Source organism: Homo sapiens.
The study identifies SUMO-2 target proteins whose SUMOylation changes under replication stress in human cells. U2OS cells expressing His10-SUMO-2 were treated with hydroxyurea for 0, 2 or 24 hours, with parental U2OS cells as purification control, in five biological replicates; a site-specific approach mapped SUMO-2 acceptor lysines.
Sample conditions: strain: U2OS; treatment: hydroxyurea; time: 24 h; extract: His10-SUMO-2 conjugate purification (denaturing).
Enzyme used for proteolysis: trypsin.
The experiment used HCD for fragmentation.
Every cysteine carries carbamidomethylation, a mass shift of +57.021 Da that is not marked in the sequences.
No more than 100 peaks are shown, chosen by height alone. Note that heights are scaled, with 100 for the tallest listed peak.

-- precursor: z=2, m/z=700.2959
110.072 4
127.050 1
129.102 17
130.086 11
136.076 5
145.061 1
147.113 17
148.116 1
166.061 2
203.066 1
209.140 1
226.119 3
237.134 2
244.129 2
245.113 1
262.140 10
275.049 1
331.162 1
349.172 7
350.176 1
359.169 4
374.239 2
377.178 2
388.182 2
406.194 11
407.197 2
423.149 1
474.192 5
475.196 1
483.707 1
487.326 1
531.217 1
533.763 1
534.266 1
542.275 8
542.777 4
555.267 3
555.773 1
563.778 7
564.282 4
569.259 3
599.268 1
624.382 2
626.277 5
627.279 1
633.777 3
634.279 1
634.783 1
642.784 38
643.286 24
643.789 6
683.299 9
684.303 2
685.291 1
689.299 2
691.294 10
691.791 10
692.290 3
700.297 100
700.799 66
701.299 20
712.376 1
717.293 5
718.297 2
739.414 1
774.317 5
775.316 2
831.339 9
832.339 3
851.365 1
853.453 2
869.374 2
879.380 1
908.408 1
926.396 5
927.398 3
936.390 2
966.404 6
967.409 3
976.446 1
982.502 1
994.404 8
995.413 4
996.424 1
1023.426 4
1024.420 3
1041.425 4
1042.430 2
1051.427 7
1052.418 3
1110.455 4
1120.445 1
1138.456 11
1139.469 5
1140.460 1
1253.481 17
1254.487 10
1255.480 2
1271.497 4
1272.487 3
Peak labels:
| m/z | ion |
|---|---|
| 147.11 | y1 |
| 262.14 | y2 |
| 349.17 | y3 |
| 406.19 | y4 |
| 569.26 | y5 |
| 626.28 | y6 |
| 683.30 | y7 |
| 869.37 | y8 |
| 926.40 | y9 |
| 1041.43 | y10 |
| 599.27 | y11(2+) |
| 642.78 | y12(2+) |
| 203.07 | b2 |
| 359.17 | b3 |
| 474.19 | b4 |
| 531.22 | b5 |
| 717.29 | b6 |
| 774.32 | b7 |
| 831.34 | b8 |
| 994.40 | b9 |
| 1051.43 | b10 |
| 1138.46 | b11 |
| 1253.48 | b12 |
| 129.10 | y1-18 |
| 130.09 | y1-17 |
| 244.13 | y2-18 |
| 245.11 | y2-17 |
| 331.16 | y3-18 |
| 388.18 | y4-18 |
| 851.37 | y8-18 |
| 1023.43 | y10-18 |
| 633.78 | y12-18(2+) |
| 1120.45 | b11-18 |
| 689.30 | a6 |
| 966.40 | a9 |
| 1110.46 | a11 |
| 691.29 | precursor-18(2+) |
| 691.79 | precursor-17(2+) |
| 700.30 | precursor(2+) |
| 127.05 | internal-GS-18 |
| 145.06 | internal-GS |
| 423.15 | internal-YGSD |
| 136.08 | imm. Y |
| 148.12 | y1+i |
| 350.18 | y3+i |
| 407.20 | y4+i |
| 475.20 | b4+i |
| 627.28 | y6+i |
| 634.28 | y12-18(2+)+i |
| 634.78 | y12-18(2+)+2i |
| 643.29 | y12(2+)+i |
| 643.79 | y12(2+)+2i |
| 684.30 | y7+i |
| 692.29 | precursor-17(2+)+i |
| 700.80 | precursor(2+)+i |
| 701.30 | precursor(2+)+2i |
| 718.30 | b6+i |
| 775.32 | b7+i |
| 832.34 | b8+i |
| 927.40 | y9+i |
| 967.41 | a9+i |
| 995.41 | b9+i |
| 996.42 | b9+2i |
| 1042.43 | y10+i |
| 1139.47 | b11+i |
| 1254.49 | b12+i |
| 1255.48 | b12+2i |
Ranked matches:
1. DSRDGWGGYGSDK, 99%
Modifications: none
Elemental formula: C58H82N18O23
Precursor error: -2.0 ppm
Intensity explained: 88%
Bond coverage: 12 of 12
Precursor neutral mass: 1398.577 Da